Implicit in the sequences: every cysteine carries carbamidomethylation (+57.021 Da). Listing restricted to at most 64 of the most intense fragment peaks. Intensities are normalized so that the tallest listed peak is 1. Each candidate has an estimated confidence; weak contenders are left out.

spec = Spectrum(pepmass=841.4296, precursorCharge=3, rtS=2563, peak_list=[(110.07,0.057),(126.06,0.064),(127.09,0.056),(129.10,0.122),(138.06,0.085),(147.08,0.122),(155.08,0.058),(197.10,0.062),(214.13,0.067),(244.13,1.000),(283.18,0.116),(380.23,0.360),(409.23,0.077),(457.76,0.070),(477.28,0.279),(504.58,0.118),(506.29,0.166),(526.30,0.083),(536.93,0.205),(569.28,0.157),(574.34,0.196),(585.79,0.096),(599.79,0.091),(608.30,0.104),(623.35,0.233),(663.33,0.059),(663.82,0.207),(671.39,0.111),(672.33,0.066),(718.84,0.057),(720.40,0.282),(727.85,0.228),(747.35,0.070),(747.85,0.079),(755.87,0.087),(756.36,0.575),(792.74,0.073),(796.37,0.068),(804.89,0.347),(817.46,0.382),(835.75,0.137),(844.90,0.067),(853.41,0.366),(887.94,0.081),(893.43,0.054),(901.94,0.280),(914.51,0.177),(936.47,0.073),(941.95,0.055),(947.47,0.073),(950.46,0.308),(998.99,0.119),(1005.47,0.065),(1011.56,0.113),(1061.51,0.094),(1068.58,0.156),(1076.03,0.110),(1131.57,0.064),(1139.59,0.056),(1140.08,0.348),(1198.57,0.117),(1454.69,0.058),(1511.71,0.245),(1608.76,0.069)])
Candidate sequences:
- GRPQGPPQQ(+0.98)GGHQQGPPPPPPGKPQ (outside chance, 35%)
- GRPQ(+0.98)GPPQQGGHQQGPPPPPPGKPQ (outside chance, 30%)
- GRPQGPPQ(+0.98)QGGHQQGPPPPPPGKPQ (outside chance, 30%)
Positional isomers that this scan does not fully resolve.
Protein's organism: Homo sapiens; Measured neutral mass: 2521.267 Da
Fragment assignments, taking the likeliest candidate: y1+ (147.08), y2+ (244.13), y5+ (526.30), y6+ (623.35), y7+ (720.40), y8+ (817.46), y8++ (409.23), y9+ (914.51), y9++ (457.76), y10+ (1011.56), y10++ (506.29), y11+ (1068.58), b2+ (214.13), b9+ (947.47), b11+ (1061.51), b12+ (1198.57), b12++ (599.79), b13++ (663.82), b14+ (1454.69), b14++ (727.85), b15+ (1511.71), b15++ (756.36), b16+ (1608.76), b16++ (804.89), b17++ (853.41), b18++ (901.94), b19++ (950.46), b20++ (998.99), b22++ (1076.03), b23++ (1140.08), b2-NH3+ (197.10), b14-H2O++ (718.84), b15-H2O++ (747.35), b15-NH3++ (747.85), b16-NH3++ (796.37), b17-NH3++ (844.90), b18-NH3++ (893.43), b19-NH3++ (941.95), b23-NH3++ (1131.57), p-NH3+++ (835.75), int. GP-CO (127.09), int. GP (155.08), int. PGK (283.18), int. PPGK (380.23), int. PPPGK (477.28), int. PPPPGK (574.34), Imm-H (110.07)

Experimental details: The origin of the sample is Homo sapiens. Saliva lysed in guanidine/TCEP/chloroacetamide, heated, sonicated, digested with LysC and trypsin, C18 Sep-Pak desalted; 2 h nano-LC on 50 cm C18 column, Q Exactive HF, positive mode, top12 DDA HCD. Sample details: material: stimulated saliva; extract: LysC and trypsin digest; method: nano-LC C18 reversed phase, Q Exactive HF, top12 DDA HCD. Fragmentation was done with HCD.